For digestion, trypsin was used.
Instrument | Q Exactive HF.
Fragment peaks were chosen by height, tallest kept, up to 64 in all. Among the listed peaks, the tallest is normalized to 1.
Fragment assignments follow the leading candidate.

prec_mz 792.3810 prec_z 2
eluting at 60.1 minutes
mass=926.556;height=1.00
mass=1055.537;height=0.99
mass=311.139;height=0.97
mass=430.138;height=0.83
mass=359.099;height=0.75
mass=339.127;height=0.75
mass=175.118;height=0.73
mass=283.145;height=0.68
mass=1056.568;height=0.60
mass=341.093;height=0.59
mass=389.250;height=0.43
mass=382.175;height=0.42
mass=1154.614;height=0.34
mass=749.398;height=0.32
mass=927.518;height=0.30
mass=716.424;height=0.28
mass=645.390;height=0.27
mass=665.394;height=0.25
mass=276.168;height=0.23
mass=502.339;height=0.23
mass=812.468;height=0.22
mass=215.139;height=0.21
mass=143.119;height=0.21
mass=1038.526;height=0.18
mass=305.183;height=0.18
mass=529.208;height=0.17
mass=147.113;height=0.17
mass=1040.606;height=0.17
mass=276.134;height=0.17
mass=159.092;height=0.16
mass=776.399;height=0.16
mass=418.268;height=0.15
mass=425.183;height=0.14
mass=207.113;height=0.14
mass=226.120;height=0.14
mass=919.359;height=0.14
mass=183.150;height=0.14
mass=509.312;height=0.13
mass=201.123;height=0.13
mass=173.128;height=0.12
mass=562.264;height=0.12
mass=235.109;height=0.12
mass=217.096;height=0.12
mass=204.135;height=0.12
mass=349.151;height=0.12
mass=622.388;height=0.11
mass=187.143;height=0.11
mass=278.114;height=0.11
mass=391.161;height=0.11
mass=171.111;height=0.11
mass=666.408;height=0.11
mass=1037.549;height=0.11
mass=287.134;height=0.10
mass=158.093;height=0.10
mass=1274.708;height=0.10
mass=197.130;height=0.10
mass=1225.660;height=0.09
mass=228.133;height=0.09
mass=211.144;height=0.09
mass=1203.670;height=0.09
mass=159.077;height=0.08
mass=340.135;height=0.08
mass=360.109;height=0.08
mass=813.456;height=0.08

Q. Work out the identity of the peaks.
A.
ion	m/z
y1 +R	175.12
y2 +T	276.17
y3 +L	389.25
y4 +I	502.34
y5 +Y	665.39
y6 +F	812.47
y8 +EN	1055.54
y9 +V	1154.61
y10 +A	1225.66
b3 +(pyro)-QSC(cam)	359.10
b4 +A	430.14
b5 +V	529.21
b8 +ENF	919.36
y1-NH3	158.09
y8-H2O	1037.55
y8-NH3	1038.53
b3-H2O	341.09
int(ENF)	391.16
int(NFY)	425.18

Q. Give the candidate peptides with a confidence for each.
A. (pyro)-QSC(cam)AVENFYILTR (99%)
Another precursor seems to contribute: FYAYNPLAGGLLTGK, 2+, precursor 792.92. Ions: y1 147.11, y2 204.14, y3 305.18, b2 311.14, b3 382.18, y4 418.27, y7 645.39, y8 716.42, y11 1040.61, y12 1203.67, y13 1274.71